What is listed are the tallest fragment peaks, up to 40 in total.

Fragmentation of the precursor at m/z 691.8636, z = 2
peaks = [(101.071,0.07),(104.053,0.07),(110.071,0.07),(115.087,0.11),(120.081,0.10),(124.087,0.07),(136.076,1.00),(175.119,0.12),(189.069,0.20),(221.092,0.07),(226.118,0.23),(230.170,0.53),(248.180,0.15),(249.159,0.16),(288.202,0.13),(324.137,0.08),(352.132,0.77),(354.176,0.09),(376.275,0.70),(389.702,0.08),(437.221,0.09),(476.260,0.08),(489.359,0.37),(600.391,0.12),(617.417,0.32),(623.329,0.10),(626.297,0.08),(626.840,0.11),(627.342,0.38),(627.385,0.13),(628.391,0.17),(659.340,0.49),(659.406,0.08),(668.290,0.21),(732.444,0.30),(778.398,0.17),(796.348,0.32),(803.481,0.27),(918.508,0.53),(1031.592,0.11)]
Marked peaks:
101.071	imm(Q)
104.053	imm(M)
136.076	imm(Y)
189.069	b2
221.092	internal GY
230.170	tag ion
324.137	a3
352.132	b3
376.275	y1
489.359	y2
600.391	y3-NH3
617.417	y3
732.444	y4
803.481	y5
918.508	y6
1031.592	y7
Best candidate: MGYIDADQLK(tmt)
Probability: 0.99
Theoretical neutral mass: 1381.7114 Da | Share of listed intensity explained: 60% | Species: Oceanidesulfovibrio marinus

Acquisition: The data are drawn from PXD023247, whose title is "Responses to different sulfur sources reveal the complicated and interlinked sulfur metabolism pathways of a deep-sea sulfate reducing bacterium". The specimen is from Oceanidesulfovibrio marinus. Conditions of this sample: run type: fraction series; strain: CS1; material: cells. Proteins were subjected to digestion with trypsin. Mass spectrometer: Q Exactive Plus. Fragmentation method: HCD.